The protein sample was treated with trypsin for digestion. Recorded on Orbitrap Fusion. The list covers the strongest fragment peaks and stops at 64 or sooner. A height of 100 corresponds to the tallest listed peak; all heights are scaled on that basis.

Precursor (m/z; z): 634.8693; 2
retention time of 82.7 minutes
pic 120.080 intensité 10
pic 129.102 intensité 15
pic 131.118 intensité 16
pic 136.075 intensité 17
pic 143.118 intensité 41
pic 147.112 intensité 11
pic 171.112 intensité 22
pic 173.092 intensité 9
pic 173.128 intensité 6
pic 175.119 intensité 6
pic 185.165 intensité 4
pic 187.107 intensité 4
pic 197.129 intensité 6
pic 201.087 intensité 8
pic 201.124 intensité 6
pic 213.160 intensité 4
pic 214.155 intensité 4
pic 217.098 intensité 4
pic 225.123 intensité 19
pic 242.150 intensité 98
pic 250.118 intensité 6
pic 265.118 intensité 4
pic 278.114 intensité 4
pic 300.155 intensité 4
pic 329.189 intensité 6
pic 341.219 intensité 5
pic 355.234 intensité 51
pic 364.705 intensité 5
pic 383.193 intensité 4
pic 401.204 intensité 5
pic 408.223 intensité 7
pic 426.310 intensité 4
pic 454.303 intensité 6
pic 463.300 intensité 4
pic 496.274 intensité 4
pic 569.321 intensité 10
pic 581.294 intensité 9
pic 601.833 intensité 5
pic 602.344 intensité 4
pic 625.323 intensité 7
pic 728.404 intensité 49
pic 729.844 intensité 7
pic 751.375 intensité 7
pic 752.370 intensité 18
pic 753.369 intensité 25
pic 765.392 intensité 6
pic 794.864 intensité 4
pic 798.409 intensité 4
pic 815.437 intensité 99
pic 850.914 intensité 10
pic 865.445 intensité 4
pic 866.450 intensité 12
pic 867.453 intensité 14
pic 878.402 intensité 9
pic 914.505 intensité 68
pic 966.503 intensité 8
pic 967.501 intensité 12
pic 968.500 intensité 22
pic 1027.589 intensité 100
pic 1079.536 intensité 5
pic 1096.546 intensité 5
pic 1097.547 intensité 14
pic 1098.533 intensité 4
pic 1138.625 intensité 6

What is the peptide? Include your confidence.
{"IQLVSPNTLQR": "99%"}

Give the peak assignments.
y1	175.119
y6	728.404
y6++	364.705
y7	815.437
y7++	408.223
y8	914.505
y9	1027.589
b2	242.150
b3	355.234
b4	454.303
y7-NH3	798.409
y10-NH3	1138.625
y10-H2O++	569.321
b2-NH3	225.123
a2	214.155
a4	426.310
int(LV-CO)	185.165
int(VS)	187.107
int(LV)	213.160
int(QLV)	341.219